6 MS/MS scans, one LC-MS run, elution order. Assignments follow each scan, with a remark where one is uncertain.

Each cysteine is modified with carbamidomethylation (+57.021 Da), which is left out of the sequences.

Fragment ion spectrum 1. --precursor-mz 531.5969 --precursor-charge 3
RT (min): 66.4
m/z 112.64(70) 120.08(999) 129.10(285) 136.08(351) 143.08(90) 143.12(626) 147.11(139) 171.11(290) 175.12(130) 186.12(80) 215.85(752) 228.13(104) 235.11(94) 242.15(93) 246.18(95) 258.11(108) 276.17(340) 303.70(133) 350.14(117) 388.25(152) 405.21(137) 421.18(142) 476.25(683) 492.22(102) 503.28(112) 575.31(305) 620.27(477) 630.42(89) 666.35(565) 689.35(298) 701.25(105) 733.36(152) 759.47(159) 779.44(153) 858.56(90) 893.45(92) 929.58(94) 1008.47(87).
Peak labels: -
Sequence: unassigned
Some peaks fit a peptide that may have been co-isolated: AVGLAATDGFNVAETR, 3+, precursor 531.27. Ions: b2 171.11, y1 175.12, b3 228.13, y2 276.17, y3 405.21, y4 476.25, y5 575.31, y6 689.35, y8 893.45

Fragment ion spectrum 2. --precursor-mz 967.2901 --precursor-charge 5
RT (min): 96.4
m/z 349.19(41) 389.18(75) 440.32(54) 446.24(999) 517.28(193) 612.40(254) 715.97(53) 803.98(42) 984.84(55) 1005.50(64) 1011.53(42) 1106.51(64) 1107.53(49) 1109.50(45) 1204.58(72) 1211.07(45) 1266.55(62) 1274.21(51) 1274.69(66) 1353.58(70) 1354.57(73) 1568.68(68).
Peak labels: -
Sequence: not identified

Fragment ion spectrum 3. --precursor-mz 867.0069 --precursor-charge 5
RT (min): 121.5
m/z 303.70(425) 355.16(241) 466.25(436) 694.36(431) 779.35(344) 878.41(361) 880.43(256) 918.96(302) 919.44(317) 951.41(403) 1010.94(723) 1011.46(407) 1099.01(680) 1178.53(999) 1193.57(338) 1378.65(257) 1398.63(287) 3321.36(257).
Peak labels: -
Sequence: no confident match

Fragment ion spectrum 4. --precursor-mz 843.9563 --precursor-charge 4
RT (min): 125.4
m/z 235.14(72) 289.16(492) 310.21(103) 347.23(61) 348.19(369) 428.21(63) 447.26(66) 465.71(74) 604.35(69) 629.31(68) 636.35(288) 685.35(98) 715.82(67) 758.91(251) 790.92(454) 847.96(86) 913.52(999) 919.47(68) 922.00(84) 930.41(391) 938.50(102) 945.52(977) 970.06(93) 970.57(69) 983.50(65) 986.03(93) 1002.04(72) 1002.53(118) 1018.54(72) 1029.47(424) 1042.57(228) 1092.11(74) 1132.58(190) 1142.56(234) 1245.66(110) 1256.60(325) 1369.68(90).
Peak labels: -
Sequence: no confident match

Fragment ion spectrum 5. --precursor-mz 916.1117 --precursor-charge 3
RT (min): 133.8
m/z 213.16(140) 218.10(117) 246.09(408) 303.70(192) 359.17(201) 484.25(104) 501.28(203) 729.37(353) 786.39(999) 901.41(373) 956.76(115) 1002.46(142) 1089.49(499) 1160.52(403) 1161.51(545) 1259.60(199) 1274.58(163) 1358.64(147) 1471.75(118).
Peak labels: -
Sequence: not identified
Some peaks fit a peptide that may have been co-isolated: NMITGAAQMDGAILVVASTDGPMPQTR, 3+, precursor 915.78. Ions: b2 246.09, b3 359.17, y4 501.28, y6 729.37, y7 786.39, y10 1089.49, b12 1161.51, y12 1259.60

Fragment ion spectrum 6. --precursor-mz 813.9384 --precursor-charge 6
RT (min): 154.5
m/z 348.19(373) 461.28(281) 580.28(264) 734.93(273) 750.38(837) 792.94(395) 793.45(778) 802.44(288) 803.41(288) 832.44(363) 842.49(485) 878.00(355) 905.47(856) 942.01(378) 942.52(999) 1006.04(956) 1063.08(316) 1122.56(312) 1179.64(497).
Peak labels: -
Sequence: not identified

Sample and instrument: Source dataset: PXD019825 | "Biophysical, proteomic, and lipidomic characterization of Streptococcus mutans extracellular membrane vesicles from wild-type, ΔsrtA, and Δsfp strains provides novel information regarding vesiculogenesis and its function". Sampled organism(s): Streptococcus mutans serotype C. Digestion protease: trypsin. MS instrument: Q Exactive HF.